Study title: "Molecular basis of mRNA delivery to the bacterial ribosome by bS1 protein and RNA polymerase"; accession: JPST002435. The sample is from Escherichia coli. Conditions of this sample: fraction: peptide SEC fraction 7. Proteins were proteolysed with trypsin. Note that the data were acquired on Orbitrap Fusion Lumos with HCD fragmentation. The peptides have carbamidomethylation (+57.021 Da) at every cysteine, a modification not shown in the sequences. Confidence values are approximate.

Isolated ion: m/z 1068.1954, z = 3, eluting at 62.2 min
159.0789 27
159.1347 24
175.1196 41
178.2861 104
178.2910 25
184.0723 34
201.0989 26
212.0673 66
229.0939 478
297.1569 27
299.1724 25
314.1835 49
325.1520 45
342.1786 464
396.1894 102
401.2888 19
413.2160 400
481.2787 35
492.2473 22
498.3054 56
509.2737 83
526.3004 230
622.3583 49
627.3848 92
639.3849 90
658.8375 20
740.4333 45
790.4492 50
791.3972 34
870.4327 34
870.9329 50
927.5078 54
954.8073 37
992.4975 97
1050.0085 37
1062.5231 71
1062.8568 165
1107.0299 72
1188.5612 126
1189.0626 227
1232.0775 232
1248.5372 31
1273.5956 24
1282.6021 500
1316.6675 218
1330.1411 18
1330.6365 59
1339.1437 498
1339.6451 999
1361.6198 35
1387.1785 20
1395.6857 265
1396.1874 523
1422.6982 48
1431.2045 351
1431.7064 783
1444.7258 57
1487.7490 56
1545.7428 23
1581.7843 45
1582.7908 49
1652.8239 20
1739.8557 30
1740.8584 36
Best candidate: NNIAIITSYNDMLSAHQPYEHYPEIIR - near certain
Elemental formula: C143H216N38O44S
Calculated monoisotopic mass: 3201.5553 Da
Precursor mass error: +2.8 ppm
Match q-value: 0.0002
Observed mass: 3201.564 Da
Order not fixed by the main ion series: D11-L13, P18-E20, P23-E24
Annotated peaks: 1339.65 [y22(2+) 13C]; 1431.71 [y24(2+) 13C]; 1396.19 [y23(2+) 13C]; 1282.60 [y21(2+)]; 1339.14 [y22(2+)]; 229.09 [b2]; 342.18 [b3]; 413.22 [b4]; 1431.20 [y24(2+)]; 1395.69 [y23(2+)]; 1232.08 [y20(2+)]; 526.30 [b5]; 1189.06 [y19(2+) 13C]; 1316.67 [y10]; 1062.86 [p-NH3(3+) 13C]; 1188.56 [y19(2+)]; 396.19 [b4-NH3]; 627.38 [y5]; 639.38 [b6]; 509.27 [b5-NH3]; 1107.03 [y18(2+)]; 1062.52 [p-NH3(3+)]; 212.07 [b2-NH3]; 1330.64 [y22-NH3(2+)]; 1444.73 [y11]; 498.31 [a5]; 1487.75 [y25(2+)]; 927.51 [y7]; 870.93 [b16-H2O(2+)]; 790.45 [y6]; 1582.79 [y12 13C]; 314.18 [a3]; 622.36 [b6-NH3]; 1422.70 [y24-NH3(2+)]; 325.15 [b3-NH3]; 740.43 [b7]; 1581.78 [y12]; 175.12 [y1]; 1050.01 [y17(2+)]; 1740.86 [b16-H2O]; 870.43 [y14(2+)]; 791.40 [y12(2+)]; 1739.86 [y14]; 159.08 [internal-SA]; 201.10 [a2]; 299.17 [internal-NIA]; 1273.60 [y21-H2O(2+)]; 1652.82 [y13]; 1387.18 [y23-NH3(2+)]; 658.84 [y10(2+)]; 401.29 [y3]; 1330.14 [y22-H2O(2+)]